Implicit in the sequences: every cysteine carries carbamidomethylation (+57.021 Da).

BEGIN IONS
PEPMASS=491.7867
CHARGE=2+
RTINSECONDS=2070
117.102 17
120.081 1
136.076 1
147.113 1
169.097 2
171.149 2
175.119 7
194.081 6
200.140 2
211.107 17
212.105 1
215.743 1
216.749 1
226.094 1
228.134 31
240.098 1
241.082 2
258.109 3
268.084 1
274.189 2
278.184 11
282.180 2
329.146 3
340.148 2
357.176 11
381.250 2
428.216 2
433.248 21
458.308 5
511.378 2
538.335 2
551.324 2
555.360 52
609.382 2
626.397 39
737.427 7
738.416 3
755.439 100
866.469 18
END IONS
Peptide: VQEAPALVR
Probability correct: 99%
PTMs: none
Chemical formula: C43H75N13O13
Precursor error: -1.9 ppm
Intensity explained: 89%
Protein match: AP-5 complex subunit beta-1 (AP5B1, Q2VPB7)
Neutral mass: 981.559 Da
Ion assignments: 169.097 (internal AP), 175.119 (y1), 200.140 (a2), 211.107 (b2-NH3), 228.134 (b2), 240.098 (internal QE-H2O), 258.109 (internal QE), 274.189 (y2), 278.184 (y5²⁺), 282.180 (internal PAL), 329.146 (internal QEA), 340.148 (b3-NH3), 357.176 (b3), 381.250 (internal PALV), 428.216 (b4), 433.248 (y8-H2O²⁺), 458.308 (y4), 538.335 (y5-NH3), 555.360 (y5), 626.397 (y6), 737.427 (y7-H2O), 738.416 (y7-NH3), 755.439 (y7), 866.469 (y8-NH3)

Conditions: Taxon: Homo sapiens. Ions fragmented via HCD.